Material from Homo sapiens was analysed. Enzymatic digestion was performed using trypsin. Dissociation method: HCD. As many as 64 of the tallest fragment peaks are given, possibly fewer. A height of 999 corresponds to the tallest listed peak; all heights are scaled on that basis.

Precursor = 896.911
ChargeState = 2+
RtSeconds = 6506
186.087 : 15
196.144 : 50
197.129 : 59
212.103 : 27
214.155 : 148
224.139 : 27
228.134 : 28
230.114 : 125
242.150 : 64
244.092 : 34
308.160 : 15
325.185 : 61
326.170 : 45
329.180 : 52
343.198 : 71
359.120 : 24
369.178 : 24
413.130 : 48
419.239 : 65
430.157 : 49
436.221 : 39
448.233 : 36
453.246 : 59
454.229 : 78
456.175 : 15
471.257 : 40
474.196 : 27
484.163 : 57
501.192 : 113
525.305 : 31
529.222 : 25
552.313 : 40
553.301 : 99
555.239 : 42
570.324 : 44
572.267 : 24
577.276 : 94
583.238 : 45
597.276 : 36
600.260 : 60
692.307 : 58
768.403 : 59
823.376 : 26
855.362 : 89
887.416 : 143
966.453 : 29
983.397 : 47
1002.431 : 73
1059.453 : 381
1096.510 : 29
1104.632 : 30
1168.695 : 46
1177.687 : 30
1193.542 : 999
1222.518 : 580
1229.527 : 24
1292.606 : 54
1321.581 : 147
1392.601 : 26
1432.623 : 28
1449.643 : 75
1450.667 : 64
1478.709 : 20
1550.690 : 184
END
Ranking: {"QITQVYGFYDEC[Carbamidomethyl]LR selected as M+1": "good, 90%"}
Formula: C80H118N20O25S
Explained intensity: 55%
Cleavages seen: 10 of 13
Observed mass: 1791.807 Da (M+1 peak)
Fragment ions: 212.103 -> int(TQ-H2O) | 214.155 -> a2 | 224.139 -> b2-H2O | 228.134 -> int(QV) | 230.114 -> int(TQ) | 242.150 -> b2 | 325.185 -> b3-H2O | 326.170 -> b3-NH3 | 329.180 -> int(TQV) | 343.198 -> b3 | 448.233 -> y3 | 453.246 -> b4-H2O | 454.229 -> b4-NH3 | 471.257 -> b4 | 552.313 -> b5-H2O | 553.301 -> b5-NH3 | 570.324 -> b5 | 577.276 -> y4 | 692.307 -> y5 | 855.362 -> y6 | 887.416 -> prec-H2O++ | 1002.431 -> y7 | 1059.453 -> y8 | 1222.518 -> y9 | 1321.581 -> y10 | 1432.623 -> y11-NH3 | 1449.643 -> y11 | 1550.690 -> y12